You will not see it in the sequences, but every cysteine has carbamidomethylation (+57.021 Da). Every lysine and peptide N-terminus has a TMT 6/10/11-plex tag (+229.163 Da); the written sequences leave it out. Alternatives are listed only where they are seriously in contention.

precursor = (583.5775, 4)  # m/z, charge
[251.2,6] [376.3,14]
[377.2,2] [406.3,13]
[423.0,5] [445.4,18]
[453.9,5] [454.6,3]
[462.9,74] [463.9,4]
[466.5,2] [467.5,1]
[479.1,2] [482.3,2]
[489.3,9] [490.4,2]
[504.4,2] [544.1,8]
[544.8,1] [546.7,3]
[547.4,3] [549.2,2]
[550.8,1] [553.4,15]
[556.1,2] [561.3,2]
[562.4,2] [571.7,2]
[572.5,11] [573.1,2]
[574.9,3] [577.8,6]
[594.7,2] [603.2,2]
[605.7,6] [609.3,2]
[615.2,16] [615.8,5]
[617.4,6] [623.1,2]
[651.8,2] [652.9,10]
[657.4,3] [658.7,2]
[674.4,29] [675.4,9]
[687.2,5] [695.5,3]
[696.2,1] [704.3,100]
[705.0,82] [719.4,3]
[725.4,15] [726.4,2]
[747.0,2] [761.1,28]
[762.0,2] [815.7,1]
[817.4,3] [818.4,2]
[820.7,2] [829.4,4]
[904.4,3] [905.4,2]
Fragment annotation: 376.3 [y_1]; 489.3 [y_2]; 617.4 [y_3]; 406.3 [y_5(2+)]; 462.9 [y_6(2+)]; 482.3 [b_4(2+)]; 546.7 [b_5(2+)]; 704.3 [b_8(2+)]; 761.1 [b_9(2+)]; 572.5 [b_11(3+)]; 615.2 [b_12(3+)]; 652.9 [b_13(3+)]; 817.4 [b_3-NH3]; 553.4 [y_12(3+) or b_10(3+)]; 674.4 [y_4 or b_2]; 377.2 [y_1 iso1]; 490.4 [y_2 iso1]
Leading candidate: SKCEELSDLHGQLK
Estimated confidence: 99%
Not ruled out: nothing close
Mods: only the fixed ones; Molecular formula: C92[13C]12H174N23[15N]3O31S; Error: -2.7 ppm; Matched intensity: 58%; Bond coverage: 7 of 13; Protein: Ribosome-binding protein 1 (Rrbp1, F1M853); Residues: 981-994; Order not fixed by the main ion series: S1-E4, L6-D8, H10-G11

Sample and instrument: Organism: Rattus norvegicus. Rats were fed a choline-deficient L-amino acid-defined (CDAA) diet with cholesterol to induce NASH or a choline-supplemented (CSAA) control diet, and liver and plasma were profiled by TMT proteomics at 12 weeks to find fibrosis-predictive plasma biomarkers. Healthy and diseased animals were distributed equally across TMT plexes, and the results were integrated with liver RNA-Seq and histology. Sample conditions: strain: Han Wistar (RjHan:WI); time: 12 weeks on diet; diet: CDAA and CSAA animals mixed in one TMT plex. Digestion protease: trypsin. The fragmentation method was CID, and the measurements were made on Orbitrap Fusion Lumos. Fragment masses are of low resolution, good to about 0.5 m/z.